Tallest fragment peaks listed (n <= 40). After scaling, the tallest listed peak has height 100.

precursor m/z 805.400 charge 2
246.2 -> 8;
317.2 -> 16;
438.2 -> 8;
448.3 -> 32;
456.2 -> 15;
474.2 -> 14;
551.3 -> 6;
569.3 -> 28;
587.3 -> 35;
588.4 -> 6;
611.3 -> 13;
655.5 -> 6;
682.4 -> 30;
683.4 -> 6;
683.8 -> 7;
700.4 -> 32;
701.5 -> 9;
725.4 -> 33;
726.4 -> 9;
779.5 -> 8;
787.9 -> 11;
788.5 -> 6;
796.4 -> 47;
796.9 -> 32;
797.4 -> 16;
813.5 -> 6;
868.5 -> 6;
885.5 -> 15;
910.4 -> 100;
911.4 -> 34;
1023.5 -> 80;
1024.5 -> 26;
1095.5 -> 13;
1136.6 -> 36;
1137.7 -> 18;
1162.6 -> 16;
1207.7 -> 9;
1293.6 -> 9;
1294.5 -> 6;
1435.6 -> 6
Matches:
1. ATETAILNANYMAAR (prob. 0.99)
PTMs: none; Chemical formula: C68H112N20O23S; Calculated mass: 1608.7930 Da; Bonds covered: 10 of 14; Protein match: Glycine cleavage system P protein (AB1Y20_017002, A0AB34I7M3); Location: 791-805
Peaks accounted for:
246.2 -> 8 <y2>;
317.2 -> 16 <y3>;
438.2 -> 8 <?>;
448.3 -> 32 <y4>;
456.2 -> 15 <b5-H2O>;
474.2 -> 14 <b5>;
551.3 -> 6 <?>;
569.3 -> 28 <b6-H2O>;
587.3 -> 35 <b6>;
588.4 -> 6 <b6 isotope>;
611.3 -> 13 <y5>;
655.5 -> 6 <?>;
682.4 -> 30 <b7-H2O>;
683.4 -> 6 <b7-H2O isotope>;
683.8 -> 7 <?>;
700.4 -> 32 <b7>;
701.5 -> 9 <b7 isotope>;
725.4 -> 33 <y6>;
726.4 -> 9 <y6 isotope>;
779.5 -> 8 <?>;
787.9 -> 11 <?>;
788.5 -> 6 <?>;
796.4 -> 47 <?>;
796.9 -> 32 <?>;
797.4 -> 16 <?>;
813.5 -> 6 <?>;
868.5 -> 6 <b9-NH3>;
885.5 -> 15 <b9>;
910.4 -> 100 <y8>;
911.4 -> 34 <y8 isotope>;
1023.5 -> 80 <y9>;
1024.5 -> 26 <y9 isotope>;
1095.5 -> 13 <?>;
1136.6 -> 36 <y10>;
1137.7 -> 18 <y10 isotope>;
1162.6 -> 16 <b11>;
1207.7 -> 9 <y11>;
1293.6 -> 9 <b12>;
1294.5 -> 6 <b12 isotope>;
1435.6 -> 6 <b14>

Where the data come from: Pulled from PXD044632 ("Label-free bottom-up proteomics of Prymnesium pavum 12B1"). Sample origin: Prymnesium parvum. Sample conditions: strain: 12B1; material: lyophilized cell pellet; extract: tryptic peptides (urea/SDS lysate). Proteins were proteolysed with trypsin. Note that the data were acquired on Orbitrap Fusion with CID fragmentation. Fragment tolerance: 0.5 m/z.